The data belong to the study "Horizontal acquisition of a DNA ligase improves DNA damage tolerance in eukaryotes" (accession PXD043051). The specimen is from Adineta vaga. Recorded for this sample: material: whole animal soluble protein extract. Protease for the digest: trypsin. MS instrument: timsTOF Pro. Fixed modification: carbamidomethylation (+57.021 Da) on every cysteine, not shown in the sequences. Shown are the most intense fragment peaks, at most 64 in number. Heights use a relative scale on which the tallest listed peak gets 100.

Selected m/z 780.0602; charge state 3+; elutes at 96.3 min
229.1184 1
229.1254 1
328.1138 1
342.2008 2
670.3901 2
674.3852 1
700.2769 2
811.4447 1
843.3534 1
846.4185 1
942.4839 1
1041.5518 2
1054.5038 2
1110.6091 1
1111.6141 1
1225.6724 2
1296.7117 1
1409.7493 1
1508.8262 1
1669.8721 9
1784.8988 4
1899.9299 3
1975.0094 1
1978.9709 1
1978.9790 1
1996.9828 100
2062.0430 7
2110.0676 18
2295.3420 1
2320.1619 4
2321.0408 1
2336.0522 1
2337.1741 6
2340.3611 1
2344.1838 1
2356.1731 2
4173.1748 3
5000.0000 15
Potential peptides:
  DLLPDDPFEAALVMHAESLVR 99%
Modified residues: none
Theoretical neutral mass: 2337.1675 Da
Share of listed intensity explained: 71%
Bonds covered: 11 of 20
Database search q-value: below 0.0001
Observed mass: 2337.159 Da
Residues the ladder does not order: D1-L2, P7-E9, A11-L12, A16-R21
Assigned peaks: 674.39 is y6, 811.44 is y7, 942.48 is y8, 1041.55 is y9, 1225.67 is y11, 1296.71 is y12, 1669.87 is y15, 1784.90 is y16, 1899.93 is y17, 1996.98 is y18, 2110.07 is y19, 229.12 is b2, 342.20 is b3, 1978.97 is y18-18, 328.11 is int(PDD)